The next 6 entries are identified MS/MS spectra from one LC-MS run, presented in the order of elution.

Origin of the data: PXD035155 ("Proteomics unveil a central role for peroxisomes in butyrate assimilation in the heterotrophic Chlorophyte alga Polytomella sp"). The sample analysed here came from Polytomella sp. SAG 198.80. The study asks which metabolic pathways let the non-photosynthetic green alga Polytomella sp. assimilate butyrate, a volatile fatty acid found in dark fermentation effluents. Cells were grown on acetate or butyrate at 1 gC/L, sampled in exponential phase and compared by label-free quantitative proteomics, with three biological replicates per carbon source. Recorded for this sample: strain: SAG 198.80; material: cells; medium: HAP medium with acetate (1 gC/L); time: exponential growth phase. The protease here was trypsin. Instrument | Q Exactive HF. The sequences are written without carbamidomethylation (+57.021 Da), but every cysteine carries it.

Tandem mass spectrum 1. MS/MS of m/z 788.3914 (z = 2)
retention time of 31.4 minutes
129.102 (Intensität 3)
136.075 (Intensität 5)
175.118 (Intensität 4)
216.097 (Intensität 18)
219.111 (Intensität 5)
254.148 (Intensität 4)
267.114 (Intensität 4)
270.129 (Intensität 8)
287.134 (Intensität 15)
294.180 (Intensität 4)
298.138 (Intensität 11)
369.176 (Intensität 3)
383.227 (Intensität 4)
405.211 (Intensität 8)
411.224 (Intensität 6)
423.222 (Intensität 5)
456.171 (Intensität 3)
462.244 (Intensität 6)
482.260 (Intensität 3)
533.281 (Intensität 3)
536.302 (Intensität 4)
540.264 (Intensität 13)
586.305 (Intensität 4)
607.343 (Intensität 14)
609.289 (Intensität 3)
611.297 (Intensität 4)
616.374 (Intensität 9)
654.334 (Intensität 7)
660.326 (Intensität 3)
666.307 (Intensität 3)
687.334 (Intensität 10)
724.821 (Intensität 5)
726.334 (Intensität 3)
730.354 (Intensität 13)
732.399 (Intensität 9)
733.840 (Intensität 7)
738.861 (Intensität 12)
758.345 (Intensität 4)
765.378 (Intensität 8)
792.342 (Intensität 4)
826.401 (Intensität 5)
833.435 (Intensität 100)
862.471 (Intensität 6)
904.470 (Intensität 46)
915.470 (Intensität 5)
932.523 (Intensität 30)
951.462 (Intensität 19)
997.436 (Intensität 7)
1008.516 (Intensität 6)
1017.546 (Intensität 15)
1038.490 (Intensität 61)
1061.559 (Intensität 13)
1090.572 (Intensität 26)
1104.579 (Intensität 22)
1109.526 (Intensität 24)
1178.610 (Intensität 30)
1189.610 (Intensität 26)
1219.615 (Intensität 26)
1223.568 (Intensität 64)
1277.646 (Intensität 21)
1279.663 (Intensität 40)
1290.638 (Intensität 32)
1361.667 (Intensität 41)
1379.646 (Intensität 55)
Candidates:
- VPGVNASWNAEYIR, 99%
Monoisotopic mass: 1574.7841 Da | Explained intensity: 32%
Identified fragments:
129.102 (Intensität 3) <n/a>
136.075 (Intensität 5) <immonium Y>
175.118 (Intensität 4) <y1>
216.097 (Intensität 18) <n/a>
219.111 (Intensität 5) <n/a>
254.148 (Intensität 4) <b3>
267.114 (Intensität 4) <n/a>
270.129 (Intensität 8) <n/a>
287.134 (Intensität 15) <n/a>
294.180 (Intensität 4) <n/a>
298.138 (Intensität 11) <n/a>
369.176 (Intensität 3) <n/a>
383.227 (Intensität 4) <n/a>
405.211 (Intensität 8) <n/a>
411.224 (Intensität 6) <n/a>
423.222 (Intensität 5) <n/a>
456.171 (Intensität 3) <n/a>
462.244 (Intensität 6) <n/a>
482.260 (Intensität 3) <n/a>
533.281 (Intensität 3) <n/a>
536.302 (Intensität 4) <n/a>
540.264 (Intensität 13) <n/a>
586.305 (Intensität 4) <n/a>
607.343 (Intensität 14) <n/a>
609.289 (Intensität 3) <n/a>
611.297 (Intensität 4) <n/a>
616.374 (Intensität 9) <n/a>
654.334 (Intensität 7) <n/a>
660.326 (Intensität 3) <n/a>
666.307 (Intensität 3) <n/a>
687.334 (Intensität 10) <n/a>
724.821 (Intensität 5) <n/a>
726.334 (Intensität 3) <n/a>
730.354 (Intensität 13) <y13-NH3++>
732.399 (Intensität 9) <n/a>
733.840 (Intensität 7) <n/a>
738.861 (Intensität 12) <y13++>
758.345 (Intensität 4) <n/a>
765.378 (Intensität 8) <y6>
792.342 (Intensität 4) <n/a>
826.401 (Intensität 5) <n/a>
833.435 (Intensität 100) <n/a>
862.471 (Intensität 6) <n/a>
904.470 (Intensität 46) <n/a>
915.470 (Intensität 5) <n/a>
932.523 (Intensität 30) <n/a>
951.462 (Intensität 19) <y7>
997.436 (Intensität 7) <n/a>
1008.516 (Intensität 6) <n/a>
1017.546 (Intensität 15) <n/a>
1038.490 (Intensität 61) <y8>
1061.559 (Intensität 13) <n/a>
1090.572 (Intensität 26) <n/a>
1104.579 (Intensität 22) <n/a>
1109.526 (Intensität 24) <y9>
1178.610 (Intensität 30) <n/a>
1189.610 (Intensität 26) <n/a>
1219.615 (Intensität 26) <n/a>
1223.568 (Intensität 64) <y10>
1277.646 (Intensität 21) <n/a>
1279.663 (Intensität 40) <n/a>
1290.638 (Intensität 32) <n/a>
1361.667 (Intensität 41) <y12-H2O>
1379.646 (Intensität 55) <y12>

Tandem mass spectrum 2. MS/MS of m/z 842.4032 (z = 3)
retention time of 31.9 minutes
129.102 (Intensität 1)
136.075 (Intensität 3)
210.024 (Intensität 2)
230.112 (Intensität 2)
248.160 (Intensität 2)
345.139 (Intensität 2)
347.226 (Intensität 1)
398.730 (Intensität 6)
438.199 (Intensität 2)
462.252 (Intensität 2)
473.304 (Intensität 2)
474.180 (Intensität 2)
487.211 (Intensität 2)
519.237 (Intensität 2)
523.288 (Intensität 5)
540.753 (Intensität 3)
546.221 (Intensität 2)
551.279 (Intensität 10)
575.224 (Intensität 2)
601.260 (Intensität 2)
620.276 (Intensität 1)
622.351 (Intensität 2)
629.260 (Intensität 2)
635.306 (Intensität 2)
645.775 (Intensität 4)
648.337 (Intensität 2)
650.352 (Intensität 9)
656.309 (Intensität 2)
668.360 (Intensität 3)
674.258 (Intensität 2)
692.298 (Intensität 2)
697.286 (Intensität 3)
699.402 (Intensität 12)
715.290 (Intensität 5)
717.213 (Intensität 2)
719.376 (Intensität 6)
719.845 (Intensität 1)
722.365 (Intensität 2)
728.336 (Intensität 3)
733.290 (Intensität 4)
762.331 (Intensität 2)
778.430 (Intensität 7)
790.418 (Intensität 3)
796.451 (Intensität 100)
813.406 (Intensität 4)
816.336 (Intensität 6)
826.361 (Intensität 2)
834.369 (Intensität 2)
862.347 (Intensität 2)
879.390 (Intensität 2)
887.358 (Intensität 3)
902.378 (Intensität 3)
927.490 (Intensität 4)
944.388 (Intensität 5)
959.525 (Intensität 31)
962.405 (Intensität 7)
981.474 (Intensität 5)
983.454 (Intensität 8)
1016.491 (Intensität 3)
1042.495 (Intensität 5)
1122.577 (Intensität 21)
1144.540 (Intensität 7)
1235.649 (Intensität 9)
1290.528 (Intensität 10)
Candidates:
- TQDETSATQEQALYYPPENIVK, 99%
Monoisotopic mass: 2524.1969 Da | Explained intensity: 66%
Identified fragments:
129.102 (Intensität 1) <y1-H2O>
136.075 (Intensität 3) <immonium Y>
210.024 (Intensität 2) <n/a>
230.112 (Intensität 2) <b2>
248.160 (Intensität 2) <n/a>
345.139 (Intensität 2) <b3>
347.226 (Intensität 1) <n/a>
398.730 (Intensität 6) <y7++>
438.199 (Intensität 2) <n/a>
462.252 (Intensität 2) <n/a>
473.304 (Intensität 2) <y4>
474.180 (Intensität 2) <b4>
487.211 (Intensität 2) <internal TQEQ>
519.237 (Intensität 2) <n/a>
523.288 (Intensität 5) <n/a>
540.753 (Intensität 3) <n/a>
546.221 (Intensität 2) <n/a>
551.279 (Intensität 10) <internal PPENI>
575.224 (Intensität 2) <b5>
601.260 (Intensität 2) <n/a>
620.276 (Intensität 1) <n/a>
622.351 (Intensität 2) <n/a>
629.260 (Intensität 2) <n/a>
635.306 (Intensität 2) <n/a>
645.775 (Intensität 4) <n/a>
648.337 (Intensität 2) <n/a>
650.352 (Intensität 9) <n/a>
656.309 (Intensität 2) <n/a>
668.360 (Intensität 3) <n/a>
674.258 (Intensität 2) <n/a>
692.298 (Intensität 2) <n/a>
697.286 (Intensität 3) <n/a>
699.402 (Intensität 12) <y6>
715.290 (Intensität 5) <b7-H2O>
717.213 (Intensität 2) <n/a>
719.376 (Intensität 6) <n/a>
719.845 (Intensität 1) <n/a>
722.365 (Intensität 2) <n/a>
728.336 (Intensität 3) <n/a>
733.290 (Intensität 4) <b7>
762.331 (Intensität 2) <n/a>
778.430 (Intensität 7) <y7-H2O>
790.418 (Intensität 3) <n/a>
796.451 (Intensität 100) <y7>
813.406 (Intensität 4) <n/a>
816.336 (Intensität 6) <b8-H2O>
826.361 (Intensität 2) <n/a>
834.369 (Intensität 2) <n/a>
862.347 (Intensität 2) <n/a>
879.390 (Intensität 2) <n/a>
887.358 (Intensität 3) <n/a>
902.378 (Intensität 3) <n/a>
927.490 (Intensität 4) <n/a>
944.388 (Intensität 5) <b9-H2O>
959.525 (Intensität 31) <y8>
962.405 (Intensität 7) <b9>
981.474 (Intensität 5) <n/a>
983.454 (Intensität 8) <n/a>
1016.491 (Intensität 3) <n/a>
1042.495 (Intensität 5) <n/a>
1122.577 (Intensität 21) <y9>
1144.540 (Intensität 7) <n/a>
1235.649 (Intensität 9) <y10>
1290.528 (Intensität 10) <b12>

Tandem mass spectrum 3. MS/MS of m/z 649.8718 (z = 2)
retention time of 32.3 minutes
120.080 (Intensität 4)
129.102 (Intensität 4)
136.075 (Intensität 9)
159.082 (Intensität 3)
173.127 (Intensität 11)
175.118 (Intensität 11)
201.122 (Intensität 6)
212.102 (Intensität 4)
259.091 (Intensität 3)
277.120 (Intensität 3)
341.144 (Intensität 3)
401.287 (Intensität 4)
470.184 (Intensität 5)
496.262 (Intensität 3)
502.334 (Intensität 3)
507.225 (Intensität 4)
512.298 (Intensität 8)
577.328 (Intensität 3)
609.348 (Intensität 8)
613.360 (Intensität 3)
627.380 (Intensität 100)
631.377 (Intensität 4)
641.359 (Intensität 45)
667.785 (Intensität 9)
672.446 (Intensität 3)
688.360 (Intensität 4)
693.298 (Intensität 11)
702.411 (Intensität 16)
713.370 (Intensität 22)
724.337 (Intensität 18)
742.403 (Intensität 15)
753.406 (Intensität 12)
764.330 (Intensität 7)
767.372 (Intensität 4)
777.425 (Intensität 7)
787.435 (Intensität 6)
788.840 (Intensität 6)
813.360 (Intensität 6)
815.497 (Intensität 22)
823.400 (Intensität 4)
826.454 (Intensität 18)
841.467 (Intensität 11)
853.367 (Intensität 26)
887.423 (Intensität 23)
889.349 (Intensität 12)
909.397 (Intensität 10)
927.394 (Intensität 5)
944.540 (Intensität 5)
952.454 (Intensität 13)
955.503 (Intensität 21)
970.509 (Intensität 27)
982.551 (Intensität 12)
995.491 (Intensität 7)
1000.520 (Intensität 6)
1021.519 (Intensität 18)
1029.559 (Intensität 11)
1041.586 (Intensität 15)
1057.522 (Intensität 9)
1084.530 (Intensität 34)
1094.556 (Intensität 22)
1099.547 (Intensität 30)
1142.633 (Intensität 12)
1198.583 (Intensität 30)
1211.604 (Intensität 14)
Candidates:
- RLLEELVEAAR, 90%
Monoisotopic mass: 1297.7354 Da | Explained intensity: 12%
Identified fragments:
120.080 (Intensität 4) <n/a>
129.102 (Intensität 4) <n/a>
136.075 (Intensität 9) <n/a>
159.082 (Intensität 3) <n/a>
173.127 (Intensität 11) <n/a>
175.118 (Intensität 11) <y1>
201.122 (Intensität 6) <n/a>
212.102 (Intensität 4) <n/a>
259.091 (Intensität 3) <n/a>
277.120 (Intensität 3) <n/a>
341.144 (Intensität 3) <n/a>
401.287 (Intensität 4) <n/a>
470.184 (Intensität 5) <n/a>
496.262 (Intensität 3) <n/a>
502.334 (Intensität 3) <n/a>
507.225 (Intensität 4) <n/a>
512.298 (Intensität 8) <n/a>
577.328 (Intensität 3) <n/a>
609.348 (Intensität 8) <n/a>
613.360 (Intensität 3) <a5>
627.380 (Intensität 100) <n/a>
631.377 (Intensität 4) <n/a>
641.359 (Intensität 45) <b5>
667.785 (Intensität 9) <n/a>
672.446 (Intensität 3) <n/a>
688.360 (Intensität 4) <n/a>
693.298 (Intensität 11) <n/a>
702.411 (Intensität 16) <n/a>
713.370 (Intensität 22) <n/a>
724.337 (Intensität 18) <n/a>
742.403 (Intensität 15) <n/a>
753.406 (Intensität 12) <n/a>
764.330 (Intensität 7) <n/a>
767.372 (Intensität 4) <n/a>
777.425 (Intensität 7) <n/a>
787.435 (Intensität 6) <y7>
788.840 (Intensität 6) <n/a>
813.360 (Intensität 6) <n/a>
815.497 (Intensität 22) <n/a>
823.400 (Intensität 4) <n/a>
826.454 (Intensität 18) <n/a>
841.467 (Intensität 11) <n/a>
853.367 (Intensität 26) <n/a>
887.423 (Intensität 23) <n/a>
889.349 (Intensität 12) <n/a>
909.397 (Intensität 10) <n/a>
927.394 (Intensität 5) <n/a>
944.540 (Intensität 5) <n/a>
952.454 (Intensität 13) <n/a>
955.503 (Intensität 21) <n/a>
970.509 (Intensität 27) <n/a>
982.551 (Intensität 12) <b8>
995.491 (Intensität 7) <n/a>
1000.520 (Intensität 6) <n/a>
1021.519 (Intensität 18) <n/a>
1029.559 (Intensität 11) <y9>
1041.586 (Intensität 15) <n/a>
1057.522 (Intensität 9) <n/a>
1084.530 (Intensität 34) <n/a>
1094.556 (Intensität 22) <n/a>
1099.547 (Intensität 30) <n/a>
1142.633 (Intensität 12) <y10>
1198.583 (Intensität 30) <n/a>
1211.604 (Intensität 14) <n/a>

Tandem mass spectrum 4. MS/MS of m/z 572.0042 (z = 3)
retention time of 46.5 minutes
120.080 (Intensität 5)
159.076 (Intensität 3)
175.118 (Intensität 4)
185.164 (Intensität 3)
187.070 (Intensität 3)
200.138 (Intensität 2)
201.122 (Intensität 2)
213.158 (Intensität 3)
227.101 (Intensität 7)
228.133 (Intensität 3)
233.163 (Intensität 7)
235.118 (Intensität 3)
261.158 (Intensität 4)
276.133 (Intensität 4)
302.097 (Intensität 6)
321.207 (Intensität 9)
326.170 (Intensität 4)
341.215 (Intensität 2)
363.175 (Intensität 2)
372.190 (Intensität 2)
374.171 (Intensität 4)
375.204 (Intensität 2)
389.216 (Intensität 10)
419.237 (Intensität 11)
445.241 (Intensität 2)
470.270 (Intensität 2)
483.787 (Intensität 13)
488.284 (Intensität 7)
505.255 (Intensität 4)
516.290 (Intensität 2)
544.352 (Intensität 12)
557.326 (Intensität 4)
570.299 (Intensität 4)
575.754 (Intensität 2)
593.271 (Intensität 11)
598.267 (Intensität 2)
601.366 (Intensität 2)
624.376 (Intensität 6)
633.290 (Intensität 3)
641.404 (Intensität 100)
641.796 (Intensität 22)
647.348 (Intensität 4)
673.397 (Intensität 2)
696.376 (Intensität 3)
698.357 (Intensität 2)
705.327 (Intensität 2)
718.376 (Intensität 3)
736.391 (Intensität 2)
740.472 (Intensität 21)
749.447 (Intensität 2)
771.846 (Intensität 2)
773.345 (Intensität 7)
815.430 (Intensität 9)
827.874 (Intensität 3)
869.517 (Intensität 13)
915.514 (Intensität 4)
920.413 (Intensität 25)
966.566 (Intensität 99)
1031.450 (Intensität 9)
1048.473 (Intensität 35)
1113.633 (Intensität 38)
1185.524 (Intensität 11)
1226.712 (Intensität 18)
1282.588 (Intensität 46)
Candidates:
- IFQVIFPEVPGALKR, 99%
Monoisotopic mass: 1712.9978 Da | Explained intensity: 62%
Identified fragments:
120.080 (Intensität 5) <immonium F>
159.076 (Intensität 3) <n/a>
175.118 (Intensität 4) <y1>
185.164 (Intensität 3) <internal VI-CO>
187.070 (Intensität 3) <n/a>
200.138 (Intensität 2) <y3-NH3++>
201.122 (Intensität 2) <n/a>
213.158 (Intensität 3) <internal VI>
227.101 (Intensität 7) <internal PE>
228.133 (Intensität 3) <internal QV>
233.163 (Intensität 7) <a2>
235.118 (Intensität 3) <n/a>
261.158 (Intensität 4) <b2>
276.133 (Intensität 4) <internal FQ>
302.097 (Intensität 6) <n/a>
321.207 (Intensität 9) <y6++>
326.170 (Intensität 4) <internal PEV>
341.215 (Intensität 2) <internal QVI>
363.175 (Intensität 2) <n/a>
372.190 (Intensität 2) <b3-NH3>
374.171 (Intensität 4) <internal FPE>
375.204 (Intensität 2) <n/a>
389.216 (Intensität 10) <b3>
419.237 (Intensität 11) <n/a>
445.241 (Intensität 2) <n/a>
470.270 (Intensität 2) <b4-H2O>
483.787 (Intensität 13) <y9++>
488.284 (Intensität 7) <b4>
505.255 (Intensität 4) <n/a>
516.290 (Intensität 2) <n/a>
544.352 (Intensität 12) <y5>
557.326 (Intensität 4) <y10++>
570.299 (Intensität 4) <n/a>
575.754 (Intensität 2) <n/a>
593.271 (Intensität 11) <n/a>
598.267 (Intensität 2) <n/a>
601.366 (Intensität 2) <b5>
624.376 (Intensität 6) <y6-NH3>
633.290 (Intensität 3) <n/a>
641.404 (Intensität 100) <y6>
641.796 (Intensität 22) <n/a>
647.348 (Intensität 4) <n/a>
673.397 (Intensität 2) <n/a>
696.376 (Intensität 3) <n/a>
698.357 (Intensität 2) <n/a>
705.327 (Intensität 2) <n/a>
718.376 (Intensität 3) <n/a>
736.391 (Intensität 2) <n/a>
740.472 (Intensität 21) <y7>
749.447 (Intensität 2) <n/a>
771.846 (Intensität 2) <n/a>
773.345 (Intensität 7) <n/a>
815.430 (Intensität 9) <n/a>
827.874 (Intensität 3) <n/a>
869.517 (Intensität 13) <y8>
915.514 (Intensität 4) <n/a>
920.413 (Intensität 25) <n/a>
966.566 (Intensität 99) <y9>
1031.450 (Intensität 9) <n/a>
1048.473 (Intensität 35) <n/a>
1113.633 (Intensität 38) <y10>
1185.524 (Intensität 11) <n/a>
1226.712 (Intensität 18) <y11>
1282.588 (Intensität 46) <n/a>

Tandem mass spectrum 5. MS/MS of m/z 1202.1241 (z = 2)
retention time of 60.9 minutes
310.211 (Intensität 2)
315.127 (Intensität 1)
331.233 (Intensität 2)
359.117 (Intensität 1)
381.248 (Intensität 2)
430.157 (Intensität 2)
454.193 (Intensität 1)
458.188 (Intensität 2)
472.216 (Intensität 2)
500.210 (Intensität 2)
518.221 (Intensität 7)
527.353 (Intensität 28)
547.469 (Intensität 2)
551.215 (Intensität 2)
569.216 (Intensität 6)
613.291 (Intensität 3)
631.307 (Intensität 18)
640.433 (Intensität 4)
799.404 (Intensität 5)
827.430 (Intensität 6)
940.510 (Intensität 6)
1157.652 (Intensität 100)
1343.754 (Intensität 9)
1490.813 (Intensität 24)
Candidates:
- GVAENDIDVFSVPGSFELPVIAK, 90%
Monoisotopic mass: 2402.2369 Da | Explained intensity: 88%
Identified fragments:
310.211 (Intensität 2) <internal LPV>
315.127 (Intensität 1) <internal AEN>
331.233 (Intensität 2) <y3>
359.117 (Intensität 1) <internal END>
381.248 (Intensität 2) <internal PVIA>
430.157 (Intensität 2) <internal AEND>
454.193 (Intensität 1) <b5-NH3>
458.188 (Intensität 2) <internal NDID>
472.216 (Intensität 2) <n/a>
500.210 (Intensität 2) <n/a>
518.221 (Intensität 7) <internal PGSFE>
527.353 (Intensität 28) <y5>
547.469 (Intensität 2) <n/a>
551.215 (Intensität 2) <n/a>
569.216 (Intensität 6) <b6-NH3>
613.291 (Intensität 3) <n/a>
631.307 (Intensität 18) <internal PGSFEL>
640.433 (Intensität 4) <y6>
799.404 (Intensität 5) <n/a>
827.430 (Intensität 6) <n/a>
940.510 (Intensität 6) <n/a>
1157.652 (Intensität 100) <y11>
1343.754 (Intensität 9) <y13>
1490.813 (Intensität 24) <y14>

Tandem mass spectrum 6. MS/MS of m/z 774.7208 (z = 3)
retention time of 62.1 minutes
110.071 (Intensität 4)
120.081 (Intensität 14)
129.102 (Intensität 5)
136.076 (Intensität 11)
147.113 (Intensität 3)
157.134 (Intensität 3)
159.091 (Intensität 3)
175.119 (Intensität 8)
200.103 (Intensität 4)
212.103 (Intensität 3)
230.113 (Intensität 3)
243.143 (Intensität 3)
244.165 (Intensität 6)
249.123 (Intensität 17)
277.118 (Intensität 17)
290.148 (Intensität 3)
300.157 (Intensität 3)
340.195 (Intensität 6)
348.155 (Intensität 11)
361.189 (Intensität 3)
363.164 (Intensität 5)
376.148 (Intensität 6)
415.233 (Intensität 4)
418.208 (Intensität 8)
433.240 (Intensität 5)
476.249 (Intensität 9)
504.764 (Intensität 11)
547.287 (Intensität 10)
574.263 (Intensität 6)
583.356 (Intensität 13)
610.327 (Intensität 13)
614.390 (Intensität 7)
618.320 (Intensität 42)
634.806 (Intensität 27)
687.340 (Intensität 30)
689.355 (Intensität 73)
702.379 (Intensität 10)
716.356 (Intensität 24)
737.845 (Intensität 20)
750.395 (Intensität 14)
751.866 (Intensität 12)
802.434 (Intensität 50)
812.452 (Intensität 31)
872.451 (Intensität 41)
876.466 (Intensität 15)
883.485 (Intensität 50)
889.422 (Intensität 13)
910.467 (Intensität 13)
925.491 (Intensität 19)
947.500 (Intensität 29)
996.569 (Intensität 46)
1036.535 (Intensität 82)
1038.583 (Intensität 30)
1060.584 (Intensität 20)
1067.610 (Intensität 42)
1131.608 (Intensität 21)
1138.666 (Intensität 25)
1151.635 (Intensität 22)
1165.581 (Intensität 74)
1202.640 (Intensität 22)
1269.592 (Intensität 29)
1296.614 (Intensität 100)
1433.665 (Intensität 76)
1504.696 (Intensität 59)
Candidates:
- QTYAQLLAHMEYALAAATAER, 99%
Monoisotopic mass: 2321.1474 Da | Explained intensity: 56%
Identified fragments:
110.071 (Intensität 4) <immonium H>
120.081 (Intensität 14) <n/a>
129.102 (Intensität 5) <n/a>
136.076 (Intensität 11) <immonium Y>
147.113 (Intensität 3) <n/a>
157.134 (Intensität 3) <n/a>
159.091 (Intensität 3) <n/a>
175.119 (Intensität 8) <y1>
200.103 (Intensität 4) <internal AQ>
212.103 (Intensität 3) <b2-H2O>
230.113 (Intensität 3) <b2>
243.143 (Intensität 3) <n/a>
244.165 (Intensität 6) <n/a>
249.123 (Intensität 17) <n/a>
277.118 (Intensität 17) <n/a>
290.148 (Intensität 3) <n/a>
300.157 (Intensität 3) <n/a>
340.195 (Intensität 6) <n/a>
348.155 (Intensität 11) <n/a>
361.189 (Intensität 3) <n/a>
363.164 (Intensität 5) <internal YAQ>
376.148 (Intensität 6) <b3-NH3>
415.233 (Intensität 4) <n/a>
418.208 (Intensität 8) <n/a>
433.240 (Intensität 5) <n/a>
476.249 (Intensität 9) <y4>
504.764 (Intensität 11) <b9-H2O++>
547.287 (Intensität 10) <y5>
574.263 (Intensität 6) <b5-H2O>
583.356 (Intensität 13) <n/a>
610.327 (Intensität 13) <n/a>
614.390 (Intensität 7) <n/a>
618.320 (Intensität 42) <y6>
634.806 (Intensität 27) <b11-H2O++>
687.340 (Intensität 30) <b6-H2O>
689.355 (Intensität 73) <y7>
702.379 (Intensität 10) <n/a>
716.356 (Intensität 24) <n/a>
737.845 (Intensität 20) <n/a>
750.395 (Intensität 14) <n/a>
751.866 (Intensität 12) <b13-H2O++>
802.434 (Intensität 50) <y8>
812.452 (Intensität 31) <n/a>
872.451 (Intensität 41) <b8-NH3>
876.466 (Intensität 15) <n/a>
883.485 (Intensität 50) <n/a>
889.422 (Intensität 13) <n/a>
910.467 (Intensität 13) <n/a>
925.491 (Intensität 19) <n/a>
947.500 (Intensität 29) <n/a>
996.569 (Intensität 46) <n/a>
1036.535 (Intensität 82) <y10>
1038.583 (Intensität 30) <n/a>
1060.584 (Intensität 20) <n/a>
1067.610 (Intensität 42) <n/a>
1131.608 (Intensität 21) <n/a>
1138.666 (Intensität 25) <n/a>
1151.635 (Intensität 22) <n/a>
1165.581 (Intensität 74) <y11>
1202.640 (Intensität 22) <n/a>
1269.592 (Intensität 29) <b11-NH3>
1296.614 (Intensität 100) <y12>
1433.665 (Intensität 76) <y13>
1504.696 (Intensität 59) <y14>